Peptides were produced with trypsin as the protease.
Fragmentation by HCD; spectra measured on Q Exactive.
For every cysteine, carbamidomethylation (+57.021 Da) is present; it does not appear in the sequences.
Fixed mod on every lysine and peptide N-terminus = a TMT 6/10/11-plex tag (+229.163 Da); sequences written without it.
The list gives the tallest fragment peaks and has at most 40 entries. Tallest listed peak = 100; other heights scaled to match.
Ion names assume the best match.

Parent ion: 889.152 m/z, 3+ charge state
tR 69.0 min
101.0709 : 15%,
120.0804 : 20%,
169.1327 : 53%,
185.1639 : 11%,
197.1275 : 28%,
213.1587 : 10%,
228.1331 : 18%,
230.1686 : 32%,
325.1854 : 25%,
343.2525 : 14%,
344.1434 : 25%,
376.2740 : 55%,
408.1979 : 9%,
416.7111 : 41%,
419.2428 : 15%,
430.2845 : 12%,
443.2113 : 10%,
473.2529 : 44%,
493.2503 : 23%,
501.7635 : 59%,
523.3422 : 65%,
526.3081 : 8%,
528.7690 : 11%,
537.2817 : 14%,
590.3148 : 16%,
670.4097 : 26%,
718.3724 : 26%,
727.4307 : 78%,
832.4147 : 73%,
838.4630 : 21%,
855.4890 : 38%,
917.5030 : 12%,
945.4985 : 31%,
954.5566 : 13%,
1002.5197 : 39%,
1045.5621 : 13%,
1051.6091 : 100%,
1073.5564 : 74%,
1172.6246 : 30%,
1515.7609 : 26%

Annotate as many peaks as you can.
376.2740  y1 +K
523.3422  y2 +F
670.4097  y3 +F
727.4307  y4 +G
855.4890  y5 +Q
954.5566  y6 +V
1051.6091  y7 +P
526.3081  y7++
343.2525  b1 +L
430.2845  b2 +S
590.3148  b3 +C
718.3724  b4 +Q
832.4147  b5 +N
945.4985  b6 +L
1002.5197  b7 +G
1073.5564  b8 +A
1172.6246  b9 +V
1515.7609  b12 +LDD
838.4630  y5-NH3
917.5030  a6
1045.5621  a8
169.1327  int(VP-CO)
185.1639  int(VL-CO)
197.1275  int(VP)
213.1587  int(VL)
228.1331  int(NL)
325.1854  int(PVQ)
344.1434  int(LDD)
443.2113  int(VLDD)
101.0709  imm Q
120.0804  imm F
230.1686  whole tag

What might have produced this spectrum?
LSCQNLGAVLDDVPVQGFFK, secure, 99%

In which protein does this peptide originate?
Protein RRP5 homolog (PDCD11, Q14690), residues 359 to 378.

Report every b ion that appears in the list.
b1, b2, b3, b4, b5, b6, b7, b8, b9 and b12.

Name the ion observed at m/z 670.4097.
m/z 670.4097 represents y3, namely the last 3 residues (FFK), charge 1+.

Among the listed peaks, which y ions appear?
y1, y2, y3, y4, y5, y6 and y7.